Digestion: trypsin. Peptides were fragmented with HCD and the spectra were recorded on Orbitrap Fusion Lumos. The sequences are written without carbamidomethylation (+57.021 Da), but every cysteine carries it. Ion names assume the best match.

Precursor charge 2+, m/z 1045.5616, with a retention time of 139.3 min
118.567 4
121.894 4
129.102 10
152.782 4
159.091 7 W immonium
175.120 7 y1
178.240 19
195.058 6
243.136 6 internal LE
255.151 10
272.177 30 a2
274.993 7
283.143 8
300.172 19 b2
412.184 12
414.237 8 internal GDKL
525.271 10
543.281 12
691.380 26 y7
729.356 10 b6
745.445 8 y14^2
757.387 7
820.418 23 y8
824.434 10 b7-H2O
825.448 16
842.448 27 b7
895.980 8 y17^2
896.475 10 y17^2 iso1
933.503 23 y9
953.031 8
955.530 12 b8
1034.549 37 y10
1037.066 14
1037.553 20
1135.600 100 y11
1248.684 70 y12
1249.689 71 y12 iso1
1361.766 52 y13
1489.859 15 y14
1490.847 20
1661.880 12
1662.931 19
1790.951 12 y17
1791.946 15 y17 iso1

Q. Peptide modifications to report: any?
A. Modifications to report: none.

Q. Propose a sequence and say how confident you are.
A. WLEGDKLITTLESGSVVSR
Match probability: 0.99

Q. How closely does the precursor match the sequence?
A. Theoretical m/z 1045.5600; mass error +1.5 ppm.

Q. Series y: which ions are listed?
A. y1, y7, y8, y9, y10, y11, y12, y13, y14 and y17.